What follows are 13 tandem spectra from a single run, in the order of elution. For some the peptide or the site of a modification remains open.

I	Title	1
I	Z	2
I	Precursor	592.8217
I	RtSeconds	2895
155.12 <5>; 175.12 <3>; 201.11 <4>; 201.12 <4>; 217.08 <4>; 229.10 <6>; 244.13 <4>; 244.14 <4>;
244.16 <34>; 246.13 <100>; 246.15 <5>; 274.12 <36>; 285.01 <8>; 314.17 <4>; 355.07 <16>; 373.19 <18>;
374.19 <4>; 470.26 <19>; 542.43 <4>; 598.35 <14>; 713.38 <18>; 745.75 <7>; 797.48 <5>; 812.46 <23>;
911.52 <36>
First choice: C(cam)IVVDKPEPK
How sure: firm, 99%
Molecular formula: C52H89N13O16S
Monoisotopic mass: 1183.6271 Da
Mass error: +1.5 ppm
Annotation: a2+ = 246.13 | b2+ = 274.12 | y8+ = 911.52 | y2+ = 244.16 | y7+ = 812.46 | y4+ = 470.26 | b3+ = 373.19 | y6+ = 713.38 | y5+ = 598.35 | internal DK = 244.13 | internal VVD = 314.17

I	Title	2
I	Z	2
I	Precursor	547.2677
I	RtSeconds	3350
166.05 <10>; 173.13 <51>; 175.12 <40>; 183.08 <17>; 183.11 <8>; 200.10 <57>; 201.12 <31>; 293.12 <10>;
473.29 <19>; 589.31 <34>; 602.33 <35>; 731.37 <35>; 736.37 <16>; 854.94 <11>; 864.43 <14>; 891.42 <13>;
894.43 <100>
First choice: no peptide assigned

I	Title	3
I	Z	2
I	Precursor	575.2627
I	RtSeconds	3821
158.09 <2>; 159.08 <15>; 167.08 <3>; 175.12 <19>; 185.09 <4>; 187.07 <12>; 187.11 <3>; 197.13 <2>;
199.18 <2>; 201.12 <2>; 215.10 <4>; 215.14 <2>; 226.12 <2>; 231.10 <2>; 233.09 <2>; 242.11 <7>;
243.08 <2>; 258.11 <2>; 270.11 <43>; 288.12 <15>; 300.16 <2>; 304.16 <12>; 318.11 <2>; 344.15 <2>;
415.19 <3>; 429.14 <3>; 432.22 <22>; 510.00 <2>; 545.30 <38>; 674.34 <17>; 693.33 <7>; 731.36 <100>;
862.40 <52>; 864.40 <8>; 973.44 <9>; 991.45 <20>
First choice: GTEMGELQER
How sure: firm, 99%
Molecular formula: C45H76N14O19S
Monoisotopic mass: 1148.5132 Da
Mass error: -2.0 ppm
Annotation: y6+ = 731.36 | y7+ = 862.40 | b3-H2O+ = 270.11 | y4+ = 545.30 | y3+ = 432.22 | y8+ = 991.45 | y1+ = 175.12 | y5+ = 674.34 | b2+ = 159.08 | b3+ = 288.12 | y2+ = 304.16 | internal GE = 187.07 | y8-H2O+ = 973.44 | y3-NH3+ = 415.19 | internal TE = 231.10 | internal EMG = 318.11 | y1-NH3+ = 158.09 | internal GEL = 300.16 | internal QE = 258.11

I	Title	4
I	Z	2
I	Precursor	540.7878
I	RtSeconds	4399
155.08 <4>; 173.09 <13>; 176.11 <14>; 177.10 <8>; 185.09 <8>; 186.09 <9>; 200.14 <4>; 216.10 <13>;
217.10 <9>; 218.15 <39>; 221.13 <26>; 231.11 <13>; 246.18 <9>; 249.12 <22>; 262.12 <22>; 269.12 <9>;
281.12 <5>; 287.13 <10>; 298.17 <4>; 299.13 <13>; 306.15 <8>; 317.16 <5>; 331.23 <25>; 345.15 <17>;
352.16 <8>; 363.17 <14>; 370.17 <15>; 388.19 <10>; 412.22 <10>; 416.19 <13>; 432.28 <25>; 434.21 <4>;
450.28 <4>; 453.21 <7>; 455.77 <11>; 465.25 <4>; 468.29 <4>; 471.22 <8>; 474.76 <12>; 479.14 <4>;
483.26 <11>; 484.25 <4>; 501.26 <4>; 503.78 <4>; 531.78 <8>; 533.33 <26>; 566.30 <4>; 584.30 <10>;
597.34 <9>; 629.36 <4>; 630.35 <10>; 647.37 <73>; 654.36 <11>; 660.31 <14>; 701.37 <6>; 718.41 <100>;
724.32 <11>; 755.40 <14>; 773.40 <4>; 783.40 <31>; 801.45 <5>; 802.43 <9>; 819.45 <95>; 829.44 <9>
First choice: GGFTANTTLAK
How sure: firm, 99%
Molecular formula: C47H77N13O16
Monoisotopic mass: 1079.5611 Da
Mass error: -0.1 ppm
Annotation: y7+ = 718.41 | y8+ = 819.45 | y6+ = 647.37 | y2+ = 218.15 | internal FT-CO = 221.13 | y5+ = 533.33 | y4+ = 432.28 | y3+ = 331.23 | internal FT = 249.12 | b3+ = 262.12 | b4-H2O+ = 345.15 | b4+ = 363.17 | internal TA = 173.09 | internal NT = 216.10 | b5-H2O+ = 416.19 | internal FT-H2O = 231.11 | y9-H2O++ = 474.76 | internal TAN = 287.13 | y8-NH3+ = 802.43 | internal TAN-H2O = 269.12 | internal AN = 186.09 | precursor-H2O++ = 531.78 | internal GFT = 306.15 | y8-H2O+ = 801.45 | y2-H2O+ = 200.14 | b5+ = 434.21 | y6-H2O+ = 629.36 | internal TA-H2O = 155.08

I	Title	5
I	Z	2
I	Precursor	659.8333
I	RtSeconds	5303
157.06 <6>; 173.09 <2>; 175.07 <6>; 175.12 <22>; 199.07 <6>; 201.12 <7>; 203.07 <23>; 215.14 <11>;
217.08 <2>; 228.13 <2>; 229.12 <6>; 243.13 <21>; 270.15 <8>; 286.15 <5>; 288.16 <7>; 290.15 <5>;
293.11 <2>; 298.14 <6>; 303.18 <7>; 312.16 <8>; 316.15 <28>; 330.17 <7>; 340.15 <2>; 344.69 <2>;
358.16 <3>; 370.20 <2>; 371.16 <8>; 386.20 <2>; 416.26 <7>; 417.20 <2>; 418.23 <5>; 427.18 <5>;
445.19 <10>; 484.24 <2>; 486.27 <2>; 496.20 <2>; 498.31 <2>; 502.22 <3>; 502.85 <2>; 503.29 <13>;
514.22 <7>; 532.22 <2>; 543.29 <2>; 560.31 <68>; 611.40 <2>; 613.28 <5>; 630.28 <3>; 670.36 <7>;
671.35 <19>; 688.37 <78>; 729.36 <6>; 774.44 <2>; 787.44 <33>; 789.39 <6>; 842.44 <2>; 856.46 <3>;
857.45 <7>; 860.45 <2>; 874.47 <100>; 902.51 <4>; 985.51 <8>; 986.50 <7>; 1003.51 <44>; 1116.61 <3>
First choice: SDLESVQGSLQR
How sure: tentative, 50%
Alternatives: SDLESVQGSIQR (tentative, 50%)
Annotation for the leading candidate: y8+ = 874.47 | y6+ = 688.37 | y5+ = 560.31 | y9+ = 1003.51 | y7+ = 787.44 | b3+ = 316.15 | b2+ = 203.07 | y1+ = 175.12 | internal LE = 243.13 | y6-NH3+ = 671.35 | y4+ = 503.29 | internal LE-CO = 215.14 | b4+ = 445.19 | y9-H2O+ = 985.51 | internal LES-H2O = 312.16 | y3+ = 416.26 | y8-NH3+ = 857.45 | y6-H2O+ = 670.36 | internal LES = 330.17 | y2+ = 303.18 | a3+ = 288.16 | internal SL = 201.12 | b5-H2O+ = 514.22 | internal DL = 229.12 | internal ES-H2O = 199.07 | b3-H2O+ = 298.14 | a2+ = 175.07 | b4-H2O+ = 427.18 | b6-H2O+ = 613.28 | y2-NH3+ = 286.15 | internal DLE = 358.16 | y8-H2O+ = 856.46 | internal VQ = 228.13 | y5-NH3+ = 543.29 | internal DLE-H2O = 340.15 | y6++ = 344.69 | b5+ = 532.22 | internal ES = 217.08 | internal QGSL = 386.20

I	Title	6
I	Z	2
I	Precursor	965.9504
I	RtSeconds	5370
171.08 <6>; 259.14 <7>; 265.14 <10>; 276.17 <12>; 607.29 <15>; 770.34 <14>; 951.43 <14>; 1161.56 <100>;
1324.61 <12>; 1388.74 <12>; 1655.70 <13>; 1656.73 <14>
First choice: FKEDSYPISAADETTQ(deam)K
How sure: fair, 80%
Annotation: y11+ = 1161.56 | y5+ = 607.29 | y9+ = 951.43 | b6+ = 770.34 | y15+ = 1655.70 | b12+ = 1324.61 | b2+ = 276.17 | b2-NH3+ = 259.14

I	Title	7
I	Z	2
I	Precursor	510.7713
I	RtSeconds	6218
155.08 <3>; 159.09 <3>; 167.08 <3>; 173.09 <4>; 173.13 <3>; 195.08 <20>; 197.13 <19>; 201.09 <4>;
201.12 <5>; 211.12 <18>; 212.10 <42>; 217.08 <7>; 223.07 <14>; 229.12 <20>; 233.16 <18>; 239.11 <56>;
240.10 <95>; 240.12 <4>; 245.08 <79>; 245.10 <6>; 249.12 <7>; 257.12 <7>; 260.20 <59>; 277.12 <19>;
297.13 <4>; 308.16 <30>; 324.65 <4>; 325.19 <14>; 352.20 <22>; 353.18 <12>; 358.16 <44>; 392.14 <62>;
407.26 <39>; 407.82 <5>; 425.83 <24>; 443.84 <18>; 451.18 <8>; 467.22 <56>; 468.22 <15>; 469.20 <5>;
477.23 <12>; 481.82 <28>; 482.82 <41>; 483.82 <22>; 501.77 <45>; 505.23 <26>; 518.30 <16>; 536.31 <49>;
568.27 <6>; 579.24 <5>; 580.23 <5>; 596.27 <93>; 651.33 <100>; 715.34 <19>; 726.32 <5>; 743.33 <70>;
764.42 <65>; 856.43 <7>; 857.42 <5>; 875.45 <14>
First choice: unknown

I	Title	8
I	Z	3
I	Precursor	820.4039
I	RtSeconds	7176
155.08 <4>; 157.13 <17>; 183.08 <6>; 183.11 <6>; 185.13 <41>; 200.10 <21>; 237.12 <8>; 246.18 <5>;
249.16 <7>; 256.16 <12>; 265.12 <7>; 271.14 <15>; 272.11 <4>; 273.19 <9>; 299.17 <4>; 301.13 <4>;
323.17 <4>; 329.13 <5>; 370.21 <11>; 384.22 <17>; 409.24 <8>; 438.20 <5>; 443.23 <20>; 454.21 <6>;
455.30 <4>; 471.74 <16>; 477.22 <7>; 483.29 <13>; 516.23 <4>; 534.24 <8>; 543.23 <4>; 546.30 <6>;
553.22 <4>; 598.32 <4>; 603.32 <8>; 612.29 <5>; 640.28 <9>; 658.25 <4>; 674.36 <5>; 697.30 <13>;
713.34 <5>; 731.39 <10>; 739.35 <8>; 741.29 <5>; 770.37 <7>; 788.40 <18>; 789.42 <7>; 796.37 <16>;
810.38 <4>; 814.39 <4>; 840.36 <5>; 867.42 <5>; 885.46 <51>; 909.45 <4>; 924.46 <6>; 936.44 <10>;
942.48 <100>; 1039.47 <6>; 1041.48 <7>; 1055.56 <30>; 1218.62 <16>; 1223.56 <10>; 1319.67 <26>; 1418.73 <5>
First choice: IAAQVDDGPC(pam)VTYIGPGGAGHYVK
How sure: good, 90%
Molecular formula: C109H167N29O34S
Monoisotopic mass: 2458.1951 Da
Mass error: -2.1 ppm
Annotation: y10+ = 942.48 | y9+ = 885.46 | b2+ = 185.13 | y11+ = 1055.56 | y13+ = 1319.67 | internal AQ = 200.10 | y9++ = 443.23 | y8+ = 788.40 | a2+ = 157.13 | b4+ = 384.22 | y12+ = 1218.62 | y10++ = 471.74 | internal AAQ = 271.14 | b5+ = 483.29 | b3+ = 256.16 | internal AAQV = 370.21 | b12-H2O+ = 1223.56 | y7+ = 731.39 | y5+ = 603.32 | y3+ = 409.24 | internal TY-CO = 237.12 | internal PGGAGH = 477.22 | b8+ = 770.37 | internal TY = 265.12 | y6+ = 674.36 | b9+ = 867.42 | b7+ = 713.34 | internal GPC(pam) = 329.13 | y14+ = 1418.73 | y2+ = 246.18 | a5+ = 455.30 | internal GP = 155.08 | internal PC(pam) = 272.11 | internal HY = 301.13 | b6+ = 598.32 | internal AQV = 299.17

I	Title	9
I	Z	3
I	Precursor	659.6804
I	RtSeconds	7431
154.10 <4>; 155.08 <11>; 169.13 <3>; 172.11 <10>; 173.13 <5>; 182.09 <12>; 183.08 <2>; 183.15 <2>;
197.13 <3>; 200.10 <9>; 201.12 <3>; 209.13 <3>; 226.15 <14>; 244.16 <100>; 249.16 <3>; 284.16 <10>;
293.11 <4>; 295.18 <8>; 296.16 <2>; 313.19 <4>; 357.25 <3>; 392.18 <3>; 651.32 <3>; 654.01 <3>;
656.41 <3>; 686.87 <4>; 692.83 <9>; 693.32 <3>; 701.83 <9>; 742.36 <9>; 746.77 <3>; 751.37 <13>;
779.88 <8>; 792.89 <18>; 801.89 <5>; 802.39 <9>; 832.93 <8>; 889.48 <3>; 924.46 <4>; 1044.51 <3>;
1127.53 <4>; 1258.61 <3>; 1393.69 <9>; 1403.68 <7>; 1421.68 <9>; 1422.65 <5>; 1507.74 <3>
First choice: no confident match

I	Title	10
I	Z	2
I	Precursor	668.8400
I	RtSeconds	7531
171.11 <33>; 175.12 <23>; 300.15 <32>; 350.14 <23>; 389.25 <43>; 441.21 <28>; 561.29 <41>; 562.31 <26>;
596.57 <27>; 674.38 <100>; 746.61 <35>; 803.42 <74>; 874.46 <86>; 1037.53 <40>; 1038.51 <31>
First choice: IGEYAELGD(me)VTR
How sure: good, 85%
Molecular formula: C58H93N15O21
Monoisotopic mass: 1335.6670 Da
Mass error: -1.2 ppm
Annotation: y6+ = 674.38 | y8+ = 874.46 | y7+ = 803.42 | y5+ = 561.29 | y9+ = 1037.53 | b2+ = 171.11 | b3+ = 300.15 | y1+ = 175.12

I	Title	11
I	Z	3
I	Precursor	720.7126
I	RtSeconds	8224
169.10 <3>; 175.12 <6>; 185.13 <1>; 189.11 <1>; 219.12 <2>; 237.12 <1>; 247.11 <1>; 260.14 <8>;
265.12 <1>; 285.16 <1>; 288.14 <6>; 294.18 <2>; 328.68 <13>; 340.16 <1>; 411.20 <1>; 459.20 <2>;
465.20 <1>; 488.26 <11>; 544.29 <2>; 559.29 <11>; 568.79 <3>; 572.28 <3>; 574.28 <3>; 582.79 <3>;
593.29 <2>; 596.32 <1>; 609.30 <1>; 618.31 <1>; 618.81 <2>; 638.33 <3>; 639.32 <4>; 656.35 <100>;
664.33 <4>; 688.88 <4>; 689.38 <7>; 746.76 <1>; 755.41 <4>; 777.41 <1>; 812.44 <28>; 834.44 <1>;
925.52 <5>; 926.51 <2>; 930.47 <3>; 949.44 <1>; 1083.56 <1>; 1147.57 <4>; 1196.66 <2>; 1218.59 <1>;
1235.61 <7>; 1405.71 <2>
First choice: C(pam)LNGLKETYAALGVPAGNAAR
How sure: fair, 75%
Annotation: y7+ = 656.35 | y9+ = 812.44 | y7++ = 328.68 | y5+ = 488.26 | y6+ = 559.29 | a2+ = 260.14 | b11+ = 1235.61 | b2+ = 288.14 | y1+ = 175.12 | y10+ = 925.52 | y7-NH3+ = 639.32 | y8+ = 755.41 | b10++ = 582.79 | b8+ = 930.47 | internal PA = 169.10 | b5+ = 572.28 | b13+ = 1405.71 | b11++ M+1 = 618.81 | b4+ = 459.20 | a5+ = 544.29 | internal PAGNA = 411.20 | internal PAGN = 340.16 | internal LNG = 285.16 | internal TY-CO = 237.12 | b11++ = 618.31 | internal ETYA = 465.20 | internal TY = 265.12 | b11-H2O++ = 609.30 | internal AL = 185.13 | internal TY-H2O = 247.11

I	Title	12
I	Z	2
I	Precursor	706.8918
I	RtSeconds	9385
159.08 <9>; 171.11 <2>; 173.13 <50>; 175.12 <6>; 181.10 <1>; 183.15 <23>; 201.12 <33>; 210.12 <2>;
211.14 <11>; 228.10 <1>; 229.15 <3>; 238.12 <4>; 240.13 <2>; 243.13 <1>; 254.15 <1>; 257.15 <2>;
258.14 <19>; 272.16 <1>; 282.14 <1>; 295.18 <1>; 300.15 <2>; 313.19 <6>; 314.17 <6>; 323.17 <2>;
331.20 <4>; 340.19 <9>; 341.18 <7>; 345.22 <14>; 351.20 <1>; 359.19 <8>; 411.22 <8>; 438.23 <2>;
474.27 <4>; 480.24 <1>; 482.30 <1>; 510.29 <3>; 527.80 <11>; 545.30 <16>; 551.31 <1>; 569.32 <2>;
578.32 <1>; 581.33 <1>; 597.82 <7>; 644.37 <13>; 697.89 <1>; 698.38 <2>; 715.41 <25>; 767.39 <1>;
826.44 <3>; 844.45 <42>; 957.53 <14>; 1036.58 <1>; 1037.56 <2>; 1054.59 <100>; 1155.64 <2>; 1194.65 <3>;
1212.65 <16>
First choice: SLGTPIEAVAE(me)GVR
How sure: fair, 70%
Alternatives: SLGTPIEAVAEGVR(me) (speculative, 10%)
Annotation for the leading candidate: y10+ = 1054.59 | a2+ = 173.13 | y8+ = 844.45 | b2+ = 201.12 | y7+ = 715.41 | internal PI-CO = 183.15 | b3+ = 258.14 | y12+ = 1212.65 | y5+ = 545.30 | y9+ = 957.53 | y6+ = 644.37 | y10++ = 527.80 | internal PI = 211.14 | internal GT = 159.08 | internal PIE = 340.19 | b4+ = 359.19 | internal PIEA = 411.22 | y12-H2O++ = 597.82 | b4-H2O+ = 341.18 | y1+ = 175.12 | internal IEA = 314.17 | y4+ = 474.27 | a4+ = 331.20 | y12-H2O+ = 1194.65 | y8-H2O+ = 826.44 | internal PIEAV = 510.29 | y11+ = 1155.64 | y11-H2O++ = 569.32 | b5-H2O+ = 438.23 | internal EAV = 300.15 | internal LG = 171.11 | precursor-H2O++ M+1 = 698.38 | y10-NH3+ = 1037.56 | b3-H2O+ = 240.13 | internal LGT-H2O = 254.15 | precursor-H2O++ = 697.89 | internal EAV-H2O = 282.14 | internal LGT = 272.16 | y10-H2O+ = 1036.58 | internal PIEAVA = 581.33 | y11++ = 578.32 | internal IE = 243.13

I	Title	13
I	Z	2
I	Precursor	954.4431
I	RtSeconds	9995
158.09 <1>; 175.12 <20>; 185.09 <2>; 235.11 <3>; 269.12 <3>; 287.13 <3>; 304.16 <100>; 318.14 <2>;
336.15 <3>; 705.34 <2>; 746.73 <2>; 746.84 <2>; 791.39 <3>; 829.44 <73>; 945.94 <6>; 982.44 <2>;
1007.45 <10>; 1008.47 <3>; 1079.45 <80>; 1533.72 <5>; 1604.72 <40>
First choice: YATYAMLAGDPSILDER + a sodium ion in place of a proton (+21.982 Da) (site open)
How sure: tentative, 40%
Annotation: y2+ = 304.16 | b10+ = 1079.45 | y7+ = 829.44 | b15+ = 1604.72 | y1+ = 175.12 | y2-NH3+ = 287.13 | b2+ = 235.11 | b3+ = 336.15 | y13++ = 705.34 | b3-H2O+ = 318.14 | internal PS = 185.09 | y1-NH3+ = 158.09

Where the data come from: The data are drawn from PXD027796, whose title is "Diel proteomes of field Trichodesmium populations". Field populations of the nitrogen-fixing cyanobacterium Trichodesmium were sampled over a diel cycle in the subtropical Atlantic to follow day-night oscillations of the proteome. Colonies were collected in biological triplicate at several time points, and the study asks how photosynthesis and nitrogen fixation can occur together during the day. Hand-picked colonies rinsed in filtered seawater, collected on 0.2 µm filters and flash frozen; SDS protein extraction, tube-gel trypsin digestion; 4 h C18 nanoLC gradient on a Q Exactive HF, MS1 m/z 380-1280, data-dependent acquisition. Enzyme used for proteolysis: trypsin. Spectra were acquired on Q Exactive HF.